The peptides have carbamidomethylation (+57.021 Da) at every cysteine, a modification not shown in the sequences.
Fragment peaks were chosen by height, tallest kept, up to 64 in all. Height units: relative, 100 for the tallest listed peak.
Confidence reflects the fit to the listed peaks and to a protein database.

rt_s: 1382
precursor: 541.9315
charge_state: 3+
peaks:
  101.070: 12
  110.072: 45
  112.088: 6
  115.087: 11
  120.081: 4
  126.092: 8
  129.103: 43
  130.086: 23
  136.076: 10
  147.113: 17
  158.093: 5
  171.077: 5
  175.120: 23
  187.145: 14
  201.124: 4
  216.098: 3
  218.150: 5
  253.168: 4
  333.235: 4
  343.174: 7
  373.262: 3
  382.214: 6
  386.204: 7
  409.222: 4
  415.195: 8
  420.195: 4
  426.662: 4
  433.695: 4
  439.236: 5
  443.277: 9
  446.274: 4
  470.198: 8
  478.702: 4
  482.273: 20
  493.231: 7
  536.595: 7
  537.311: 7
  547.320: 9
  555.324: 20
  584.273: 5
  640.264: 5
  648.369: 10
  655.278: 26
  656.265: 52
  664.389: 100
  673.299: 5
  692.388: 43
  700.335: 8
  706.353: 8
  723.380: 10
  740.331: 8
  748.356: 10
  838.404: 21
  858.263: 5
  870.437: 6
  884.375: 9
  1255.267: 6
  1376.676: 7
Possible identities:
1) QSDRADIDADRYAK | almost certain, 99%
Modified residues: none; Chemical formula: C66H106N22O26; Mass error: +4.8 ppm; Intensity explained: 39%; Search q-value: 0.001; Precursor neutral mass: 1622.773 Da; Residues the ladder does not order: D3-D6, A9-D10, R11-Y12
Peak assignments:
- y1, 147.113
- y2, 218.150
- y4, 537.311
- y6, 723.380
- y7, 838.404
- y13 2+, 748.356
- b2, 216.098
- b6, 673.299
- y1-H2O, 129.103
- y1-NH3, 130.086
- y2-NH3, 201.124
- y6-NH3, 706.353
- b4-NH3, 470.198
- b6-H2O, 655.278
- b6-NH3, 656.265
- b8-NH3, 884.375
- a1, 101.070
- internal-DRA, 343.174
- imm R-NH3, 112.088
- imm Y, 136.076
Probably co-isolated: IRVEGHANTTTGTLR (3+), giving y1 175.120, y4 446.274, y5 547.320, b5 555.324, y6 648.369

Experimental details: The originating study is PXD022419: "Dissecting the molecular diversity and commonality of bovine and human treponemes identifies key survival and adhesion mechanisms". Sample details: material: cell pellet. enzyme=trypsin. MS used: Q Exactive.